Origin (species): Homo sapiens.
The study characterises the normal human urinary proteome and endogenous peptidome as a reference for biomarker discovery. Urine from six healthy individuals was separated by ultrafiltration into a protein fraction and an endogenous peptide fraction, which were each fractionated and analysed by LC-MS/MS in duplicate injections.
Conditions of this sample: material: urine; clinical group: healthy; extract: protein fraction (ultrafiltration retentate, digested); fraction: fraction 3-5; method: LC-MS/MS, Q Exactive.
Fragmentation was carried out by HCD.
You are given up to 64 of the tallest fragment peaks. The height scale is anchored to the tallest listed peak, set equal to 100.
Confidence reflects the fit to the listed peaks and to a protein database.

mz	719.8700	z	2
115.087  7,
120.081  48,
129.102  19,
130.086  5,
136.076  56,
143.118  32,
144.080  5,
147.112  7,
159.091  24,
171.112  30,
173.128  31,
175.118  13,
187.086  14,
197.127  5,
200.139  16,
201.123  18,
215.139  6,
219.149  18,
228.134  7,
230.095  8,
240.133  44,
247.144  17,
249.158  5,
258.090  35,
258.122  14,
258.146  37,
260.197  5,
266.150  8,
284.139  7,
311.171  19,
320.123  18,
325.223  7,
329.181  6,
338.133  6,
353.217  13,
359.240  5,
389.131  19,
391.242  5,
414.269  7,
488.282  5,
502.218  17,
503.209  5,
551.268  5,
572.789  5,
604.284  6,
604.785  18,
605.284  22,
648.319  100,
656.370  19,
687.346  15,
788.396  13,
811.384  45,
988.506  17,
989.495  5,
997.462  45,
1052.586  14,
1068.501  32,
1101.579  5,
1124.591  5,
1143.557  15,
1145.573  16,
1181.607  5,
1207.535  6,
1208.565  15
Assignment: GLSLAWYPC(+57.02)MLK
Conf.: very likely, 90%
Modified residues: carbamidomethylation on C9 | Chemical formula: C67H103N15O16S2 | Calculated monoisotopic mass: 1437.7149 Da | Cleavages seen: 10 of 11 | Protein: Out at first protein homolog (OAF, Q86UD1) | Protein's organism: Homo sapiens | Order not shown by the fragments: G1-L2
Marked peaks: y1 (147.112); y2 (260.197); y3 (391.242); y4 (551.268); y5 (648.319); y6 (811.384); y7 (997.462); y8 (1068.501); b2 (171.112); b3 (258.146); y1-H2O (129.102); y1-NH3 (130.086); b3-H2O (240.133); b4-H2O (353.217); a2 (143.118); internal LS-CO (173.128); internal LS (201.123); internal PC(+57.02)-CO (230.095); internal PC(+57.02) (258.090); internal AW (258.122); internal PC(+57.02)M (389.131); internal PC(+57.02)ML (502.218); Imm-Y (136.076); Imm-W (159.091)